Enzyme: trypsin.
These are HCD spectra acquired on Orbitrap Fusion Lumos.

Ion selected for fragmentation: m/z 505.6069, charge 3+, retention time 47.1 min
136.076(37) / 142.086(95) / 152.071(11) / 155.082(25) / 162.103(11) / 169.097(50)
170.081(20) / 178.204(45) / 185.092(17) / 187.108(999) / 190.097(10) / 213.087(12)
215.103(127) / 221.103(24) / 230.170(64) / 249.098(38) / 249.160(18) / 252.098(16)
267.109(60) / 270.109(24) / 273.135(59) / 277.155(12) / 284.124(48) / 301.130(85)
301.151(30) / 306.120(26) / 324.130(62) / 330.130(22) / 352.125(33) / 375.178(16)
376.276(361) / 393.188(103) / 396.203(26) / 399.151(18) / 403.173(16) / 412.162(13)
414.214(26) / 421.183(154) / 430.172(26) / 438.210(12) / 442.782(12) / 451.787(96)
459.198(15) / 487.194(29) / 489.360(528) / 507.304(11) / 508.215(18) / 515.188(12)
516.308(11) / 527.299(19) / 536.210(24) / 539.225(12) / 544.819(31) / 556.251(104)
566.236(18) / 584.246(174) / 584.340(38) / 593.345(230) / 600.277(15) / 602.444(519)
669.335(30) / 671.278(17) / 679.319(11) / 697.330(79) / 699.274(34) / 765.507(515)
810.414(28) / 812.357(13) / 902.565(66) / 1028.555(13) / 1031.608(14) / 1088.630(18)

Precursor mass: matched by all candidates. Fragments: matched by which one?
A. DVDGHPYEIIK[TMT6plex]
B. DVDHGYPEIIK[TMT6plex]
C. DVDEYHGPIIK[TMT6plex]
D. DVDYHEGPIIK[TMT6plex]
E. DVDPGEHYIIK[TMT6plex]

E

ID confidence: 0.99
What each peak is:
187.108  a2
489.360  y2
602.444  y3
765.507  y4
376.276  y1
593.345  y8^2
584.246  internal-PGEHY
421.183  internal-PGEH
215.103  b2
451.787  y5^2
301.130  internal-HY
697.330  internal-PGEHYI
902.565  y5
230.170  whole tag
324.130  internal-GEH
267.109  internal-EH
273.135  internal-HY-CO
284.124  internal-PGE
249.098  internal-EH-H2O
584.340  y8-H2O^2
136.076  imm Y
544.819  y7^2
487.194  internal-GEHY
430.172  internal-EHY
306.120  internal-GEH-H2O
414.214  internal-HYI
155.082  internal-PG
270.109  internal-DPG
330.130  b3
527.299  internal-HYII
399.151  internal-DPGE
249.160  internal-YI-CO
1088.630  y7
185.092  internal-DP-CO
1031.608  y6
412.162  internal-EHY-H2O
213.087  internal-DP
277.155  internal-YI
516.308  y6^2
507.304  y6-H2O^2